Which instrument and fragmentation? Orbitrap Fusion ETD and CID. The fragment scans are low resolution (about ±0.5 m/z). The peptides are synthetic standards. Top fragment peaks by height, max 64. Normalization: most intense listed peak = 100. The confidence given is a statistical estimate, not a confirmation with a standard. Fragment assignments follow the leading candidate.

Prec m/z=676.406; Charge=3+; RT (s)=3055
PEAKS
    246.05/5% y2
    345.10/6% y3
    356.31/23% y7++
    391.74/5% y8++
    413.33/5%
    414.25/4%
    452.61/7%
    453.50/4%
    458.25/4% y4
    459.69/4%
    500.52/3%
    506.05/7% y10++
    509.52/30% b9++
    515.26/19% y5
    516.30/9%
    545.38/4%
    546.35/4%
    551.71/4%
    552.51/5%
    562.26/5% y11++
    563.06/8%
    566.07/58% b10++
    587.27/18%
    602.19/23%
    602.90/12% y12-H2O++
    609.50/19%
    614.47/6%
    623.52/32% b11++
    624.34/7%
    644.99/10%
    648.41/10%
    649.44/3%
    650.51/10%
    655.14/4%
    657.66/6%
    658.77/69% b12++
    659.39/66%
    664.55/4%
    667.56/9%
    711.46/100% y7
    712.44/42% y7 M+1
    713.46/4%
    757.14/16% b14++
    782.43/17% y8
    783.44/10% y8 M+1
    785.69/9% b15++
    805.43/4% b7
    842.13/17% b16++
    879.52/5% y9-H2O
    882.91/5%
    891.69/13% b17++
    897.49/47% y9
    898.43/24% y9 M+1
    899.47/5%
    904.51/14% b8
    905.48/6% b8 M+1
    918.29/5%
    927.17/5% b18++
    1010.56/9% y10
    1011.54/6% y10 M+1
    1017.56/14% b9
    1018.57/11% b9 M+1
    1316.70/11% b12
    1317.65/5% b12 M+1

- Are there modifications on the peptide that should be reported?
  Nope.

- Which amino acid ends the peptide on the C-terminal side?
  Arginine, written R.

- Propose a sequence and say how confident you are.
  - VIHINEVVLLDAPVGLVAR (99%)

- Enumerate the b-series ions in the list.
  b7, b8, b9, b10, b11, b12, b14, b15, b16, b17 and b18.

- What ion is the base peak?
  m/z 711.46 is identified as y7, representing the last 7 residues (PVGLVAR), charge 1+.

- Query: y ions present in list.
  y2, y3, y4, y5, y7, y8, y9, y10 and y11.